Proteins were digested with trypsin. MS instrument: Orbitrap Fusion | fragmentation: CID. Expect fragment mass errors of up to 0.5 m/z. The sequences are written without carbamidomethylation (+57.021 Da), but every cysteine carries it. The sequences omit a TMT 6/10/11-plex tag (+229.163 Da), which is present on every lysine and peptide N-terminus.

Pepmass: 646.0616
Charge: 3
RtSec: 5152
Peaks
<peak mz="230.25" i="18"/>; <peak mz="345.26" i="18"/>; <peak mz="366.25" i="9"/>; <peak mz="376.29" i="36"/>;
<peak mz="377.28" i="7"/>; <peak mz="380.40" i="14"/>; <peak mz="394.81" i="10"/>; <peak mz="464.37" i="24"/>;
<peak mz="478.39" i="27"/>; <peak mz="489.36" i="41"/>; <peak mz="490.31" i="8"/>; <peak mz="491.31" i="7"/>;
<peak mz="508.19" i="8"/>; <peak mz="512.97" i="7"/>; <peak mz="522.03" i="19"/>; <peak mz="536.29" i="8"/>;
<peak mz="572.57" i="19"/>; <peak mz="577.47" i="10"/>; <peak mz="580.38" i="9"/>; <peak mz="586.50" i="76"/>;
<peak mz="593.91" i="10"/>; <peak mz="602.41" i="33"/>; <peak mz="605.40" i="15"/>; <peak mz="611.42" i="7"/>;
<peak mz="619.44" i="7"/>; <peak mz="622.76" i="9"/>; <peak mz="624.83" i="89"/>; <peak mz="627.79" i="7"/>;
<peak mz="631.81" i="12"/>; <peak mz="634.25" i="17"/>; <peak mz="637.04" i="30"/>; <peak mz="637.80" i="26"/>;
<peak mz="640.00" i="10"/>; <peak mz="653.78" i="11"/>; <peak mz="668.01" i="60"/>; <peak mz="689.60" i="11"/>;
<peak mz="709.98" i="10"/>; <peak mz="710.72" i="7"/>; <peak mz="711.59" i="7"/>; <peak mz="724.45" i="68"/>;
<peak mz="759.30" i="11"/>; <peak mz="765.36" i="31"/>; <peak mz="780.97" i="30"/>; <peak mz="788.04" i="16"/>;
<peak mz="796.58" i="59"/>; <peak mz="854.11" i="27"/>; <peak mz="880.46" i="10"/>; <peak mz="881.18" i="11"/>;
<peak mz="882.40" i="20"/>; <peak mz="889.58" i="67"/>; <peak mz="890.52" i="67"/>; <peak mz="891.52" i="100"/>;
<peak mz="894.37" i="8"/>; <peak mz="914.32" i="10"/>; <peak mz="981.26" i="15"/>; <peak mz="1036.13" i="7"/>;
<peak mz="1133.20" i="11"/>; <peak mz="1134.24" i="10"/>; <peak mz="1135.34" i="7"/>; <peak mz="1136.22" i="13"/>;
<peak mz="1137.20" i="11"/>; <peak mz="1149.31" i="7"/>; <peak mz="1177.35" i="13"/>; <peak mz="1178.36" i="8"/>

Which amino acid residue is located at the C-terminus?
Lysine [K].

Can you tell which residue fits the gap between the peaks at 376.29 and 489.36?
The match is leucine or isoleucine (L/I): gap 113.07, residue mass 113.08.

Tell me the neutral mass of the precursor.
1935.163 Da. Working: subtract the proton mass 1.00728 from the m/z, then multiply by 3.

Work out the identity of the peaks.
586.50 → b7²⁺
724.45 → b9²⁺
668.01 → b8²⁺
796.58 → y10²⁺
489.36 → y2
376.29 → y1
602.41 → y3
765.36 → y4
780.97 → b10²⁺
478.39 → b5²⁺
522.03 → b6²⁺
345.26 → b1
380.40 → b3²⁺
577.47 → b7-H2O²⁺
580.38 → y8-H2O²⁺
490.31 → y2 M+1
377.28 → y1 M+1

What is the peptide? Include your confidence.
DGKPVSEYIIK
Est. probability: 99%
Alternative assignments: none

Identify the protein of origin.
Biorientation of chromosomes in cell division protein 1-like 1 (BOD1L1, Q8NFC6), residues 805 to 815.

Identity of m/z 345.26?
At m/z 345.26 the ion is b1, which denotes the first residue (D), charge 1+.

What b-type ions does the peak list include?
b1, b3, b5, b6, b7, b8, b9 and b10.

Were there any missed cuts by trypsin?
Count: 0.